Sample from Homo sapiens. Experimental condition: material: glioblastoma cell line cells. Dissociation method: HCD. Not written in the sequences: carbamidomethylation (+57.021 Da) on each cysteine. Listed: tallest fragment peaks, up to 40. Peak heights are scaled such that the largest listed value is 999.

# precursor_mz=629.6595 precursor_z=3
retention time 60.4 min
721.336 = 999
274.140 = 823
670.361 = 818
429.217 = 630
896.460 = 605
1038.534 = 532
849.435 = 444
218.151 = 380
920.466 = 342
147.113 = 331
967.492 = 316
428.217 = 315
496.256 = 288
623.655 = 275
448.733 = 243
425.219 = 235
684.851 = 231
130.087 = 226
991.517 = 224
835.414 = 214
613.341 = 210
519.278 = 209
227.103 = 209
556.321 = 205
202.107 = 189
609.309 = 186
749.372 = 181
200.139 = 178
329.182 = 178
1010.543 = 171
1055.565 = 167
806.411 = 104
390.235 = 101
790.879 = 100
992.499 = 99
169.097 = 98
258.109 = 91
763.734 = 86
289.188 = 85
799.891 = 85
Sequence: SRAQLGGPEAAKSDETAAK (99%)
PTMs: none
Formula: C77H131N25O30
Share of listed intensity explained: 76%
Taxon: Homo sapiens
Measured neutral mass: 1885.957 Da
Residues the ladder does not order: S1-L5, P8-E9, S13-D14
Assigned peaks: 147.113 (y1), 218.151 (y2), 289.188 (y3), 390.235 (y4), 519.278 (y5), 721.336 (y7), 849.435 (y8), 425.219 (y8++), 920.466 (y9), 991.517 (y10), 496.256 (y10++), 609.309 (y12++), 556.321 (b5), 613.341 (b6), 670.361 (b7), 896.460 (b9), 448.733 (b9++), 967.492 (b10), 1038.534 (b11), 684.851 (b14++), 749.372 (b15++), 799.891 (b16++), 835.414 (b17++), 130.087 (y1-NH3), 200.139 (y2-H2O), 790.879 (b16-H2O++), 1010.543 (a11), 623.655 (p-H2O+++), 227.103 (internal-PE)